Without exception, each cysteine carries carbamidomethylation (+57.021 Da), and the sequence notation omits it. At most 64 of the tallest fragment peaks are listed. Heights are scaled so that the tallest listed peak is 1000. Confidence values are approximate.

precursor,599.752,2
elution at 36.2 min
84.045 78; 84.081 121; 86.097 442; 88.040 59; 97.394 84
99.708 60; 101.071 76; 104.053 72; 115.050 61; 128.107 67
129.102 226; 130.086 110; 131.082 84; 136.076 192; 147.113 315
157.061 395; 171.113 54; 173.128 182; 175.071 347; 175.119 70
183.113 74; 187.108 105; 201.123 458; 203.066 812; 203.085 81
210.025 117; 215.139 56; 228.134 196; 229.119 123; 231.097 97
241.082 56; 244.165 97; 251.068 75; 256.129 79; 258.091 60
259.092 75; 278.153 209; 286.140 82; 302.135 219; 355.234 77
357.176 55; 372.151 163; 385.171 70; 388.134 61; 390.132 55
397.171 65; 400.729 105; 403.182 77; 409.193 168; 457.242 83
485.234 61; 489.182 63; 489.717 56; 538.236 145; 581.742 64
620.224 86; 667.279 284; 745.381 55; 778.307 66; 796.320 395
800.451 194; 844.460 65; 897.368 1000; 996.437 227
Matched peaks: 897.368 y7 | 203.066 b2 | 201.123 internal-VT | 796.320 y6 | 175.071 a2 | 147.113 y1 | 667.279 y5 | 996.437 y8 | 129.102 y1-H2O | 302.135 b3 | 278.153 y2 | 173.128 internal-VT-CO | 409.193 y3 | 538.236 y4 | 84.081 immonium K-NH3 | 130.086 y1-NH3 | 231.097 internal-TE | 84.045 immonium E-H2O | 403.182 b4 | 259.092 internal-EE | 183.113 internal-VT-H2O | 104.053 immonium M | 385.171 b4-H2O | 778.307 y6-H2O | 489.182 internal-TEEE | 388.134 internal-EEE | 88.040 immonium D | 241.082 internal-EE-H2O | 489.717 y8-H2O^2 | 390.132 internal-EEM
Best match: SDVTEEEMMK 99%
Mods: none
Share of listed intensity explained: 62%
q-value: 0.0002
Stretches of unproven order: S1-D2

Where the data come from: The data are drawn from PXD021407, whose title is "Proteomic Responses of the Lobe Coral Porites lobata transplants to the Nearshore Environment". Sample: Porites lobata. Protein digestion was performed with trypsin. Spectra were recorded on Q Exactive using HCD fragmentation.